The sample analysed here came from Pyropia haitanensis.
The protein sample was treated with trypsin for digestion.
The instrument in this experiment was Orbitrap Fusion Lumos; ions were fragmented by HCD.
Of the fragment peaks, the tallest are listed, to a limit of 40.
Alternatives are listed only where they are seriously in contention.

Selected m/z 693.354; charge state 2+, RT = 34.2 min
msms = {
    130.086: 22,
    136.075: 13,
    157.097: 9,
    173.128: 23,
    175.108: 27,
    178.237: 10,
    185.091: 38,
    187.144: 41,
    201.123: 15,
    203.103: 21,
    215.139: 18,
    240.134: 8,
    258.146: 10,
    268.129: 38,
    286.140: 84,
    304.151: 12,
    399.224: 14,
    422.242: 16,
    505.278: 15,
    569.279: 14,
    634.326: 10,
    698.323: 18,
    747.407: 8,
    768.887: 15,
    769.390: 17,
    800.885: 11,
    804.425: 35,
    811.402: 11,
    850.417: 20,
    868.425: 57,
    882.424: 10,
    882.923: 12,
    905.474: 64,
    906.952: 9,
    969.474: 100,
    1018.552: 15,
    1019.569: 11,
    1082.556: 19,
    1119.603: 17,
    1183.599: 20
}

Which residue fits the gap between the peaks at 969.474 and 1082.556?
The observed gap, 113.082, agrees with the residue mass of leucine or isoleucine (L/I), 113.084.

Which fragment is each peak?
- 422.242: y3
- 569.279: y4
- 698.323: y5
- 811.402: y6
- 868.425: y7
- 969.474: y8
- 1082.556: y9
- 1183.599: y10
- 203.103: b2
- 304.151: b3
- 130.086: y1-NH3
- 258.146: y2-NH3
- 505.278: y4-CH4SO
- 747.407: y6-CH4SO
- 804.425: y7-CH4SO
- 850.417: y7-H2O
- 905.474: y8-CH4SO
- 1018.552: y9-CH4SO
- 1119.603: y10-CH4SO
- 185.091: b2-H2O
- 286.140: b3-H2O
- 399.224: b4-H2O
- 175.108: a2
- 187.144: internal-TI-CO
- 215.139: internal-TI

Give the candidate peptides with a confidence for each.
TTTITGLEM[Oxidation]FQK
Confidence in the match: near certain, 99%

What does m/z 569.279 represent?
The identity of the m/z 569.279 peak is y4: the last 4 residues (MFQK), charge 1+.